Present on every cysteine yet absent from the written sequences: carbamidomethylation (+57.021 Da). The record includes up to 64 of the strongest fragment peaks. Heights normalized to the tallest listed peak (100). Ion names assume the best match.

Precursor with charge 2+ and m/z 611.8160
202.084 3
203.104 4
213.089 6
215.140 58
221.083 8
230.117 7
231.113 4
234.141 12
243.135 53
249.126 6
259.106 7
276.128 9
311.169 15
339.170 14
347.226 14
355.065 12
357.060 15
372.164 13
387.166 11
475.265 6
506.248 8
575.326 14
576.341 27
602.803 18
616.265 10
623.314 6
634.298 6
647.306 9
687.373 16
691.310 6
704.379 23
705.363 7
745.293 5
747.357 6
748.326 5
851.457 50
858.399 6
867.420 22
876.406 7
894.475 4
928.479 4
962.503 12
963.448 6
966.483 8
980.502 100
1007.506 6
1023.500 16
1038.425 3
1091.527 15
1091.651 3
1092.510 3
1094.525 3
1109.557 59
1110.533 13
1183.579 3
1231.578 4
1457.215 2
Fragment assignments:
234.141 y2 +SK
347.226 y3 +I
576.341 y5 +TQ
851.457 y7 +FQ
980.502 y8 +E
1109.557 y9 +E
243.135 b2 +IE
647.306 b5 +EFQ
876.406 b7 +TQ
687.373 y6-NH3
962.503 y8-H2O
1091.527 y9-H2O
1092.510 y9-NH3
858.399 b7-H2O
215.140 a2
602.803 parent-H2O(2+)
Top hit: IEEFQTQISK [99%]
Mods: none | Formula: C54H87N13O19 | Theoretical neutral mass: 1221.6241 Da | Error: -5.5 ppm | Bonds covered: 6 of 9 | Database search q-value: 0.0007 | Source protein: Proteasome activator complex subunit 1 (PSME1, C1BGH6) | Residues: 168-177 | Protein's organism: Oncorhynchus mykiss | Neutral mass: 1221.617 Da

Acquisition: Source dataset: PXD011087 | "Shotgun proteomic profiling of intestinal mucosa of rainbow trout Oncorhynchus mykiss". Sample from Oncorhynchus mykiss. Protease used: trypsin. These spectra were measured on TripleTOF 5600.